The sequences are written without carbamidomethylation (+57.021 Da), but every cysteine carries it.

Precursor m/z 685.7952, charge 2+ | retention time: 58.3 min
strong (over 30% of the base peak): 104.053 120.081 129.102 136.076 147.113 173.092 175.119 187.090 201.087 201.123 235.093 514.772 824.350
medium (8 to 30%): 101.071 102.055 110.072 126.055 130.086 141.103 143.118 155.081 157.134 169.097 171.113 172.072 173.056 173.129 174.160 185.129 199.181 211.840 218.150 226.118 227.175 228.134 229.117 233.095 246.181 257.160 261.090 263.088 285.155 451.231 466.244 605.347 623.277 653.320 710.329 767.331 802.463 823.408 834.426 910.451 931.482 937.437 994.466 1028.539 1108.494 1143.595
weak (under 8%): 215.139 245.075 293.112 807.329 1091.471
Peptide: MMNGIGGSGDFT(+27.99)R
Confidence: 0.85
Also possible: anything else (0.15)
Chemical formula: C55H87N17O20S2
Calculated mass: 1369.5755 Da
Mass error: +0.3 ppm
Backbone bonds with an ion: 8 of 12
Neutral mass: 1369.576 Da
Explained peaks: 175.119 (y1); 451.231 (y3); 623.277 (y5); 767.331 (y7); 824.350 (y8); 937.437 (y9); 994.466 (y10); 1108.494 (y11); 263.088 (b2); 807.329 (y8-NH3); 1091.471 (y11-NH3); 245.075 (b2-H2O); 235.093 (a2); 228.134 (internal GIG); 285.155 (internal NGI); 104.053 (immonium M); 120.081 (immonium F)

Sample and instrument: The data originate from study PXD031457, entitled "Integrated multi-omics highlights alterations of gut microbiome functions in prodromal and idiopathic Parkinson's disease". Sample details: organism: human gut metagenome; material: feces. enzyme=trypsin. Recorded on Q Exactive HF.